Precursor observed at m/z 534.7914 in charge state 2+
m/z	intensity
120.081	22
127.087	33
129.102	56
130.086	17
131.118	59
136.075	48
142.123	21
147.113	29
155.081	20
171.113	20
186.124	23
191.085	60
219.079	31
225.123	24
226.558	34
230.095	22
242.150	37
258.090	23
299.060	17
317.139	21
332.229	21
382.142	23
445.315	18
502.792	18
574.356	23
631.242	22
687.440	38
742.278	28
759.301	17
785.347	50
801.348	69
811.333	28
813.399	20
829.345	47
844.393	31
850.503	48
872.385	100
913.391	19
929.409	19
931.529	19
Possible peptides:
1. M[Oxidation]AYIEIGKK - 0.99
Mods: oxidation on M1 | Matched intensity: 35% | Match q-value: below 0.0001 | Source protein: L-glutamate gamma-semialdehyde dehydrogenase (Ferpe_1995, H9UEV0) | Location: 380-388 | Protein's organism: Fervidobacterium pennivorans
Assigned peaks: y1-H2O 129.102, y1-NH3 130.086, imm(Y) 136.075, y1 147.113, b2-CH4SO 155.081, a2 191.085, b2 219.079, y3 332.229, b3 382.142, y4 445.315, precursor-CH4SO++ 502.792, y5 574.356, y6 687.440, y7 850.503

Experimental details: This one is from Fervidobacterium pennivorans DSM 9078. Sample details: strain: DSM 9078; genome: CP003260. The protease used was trypsin. The peptides were measured on Orbitrap Exploris 480.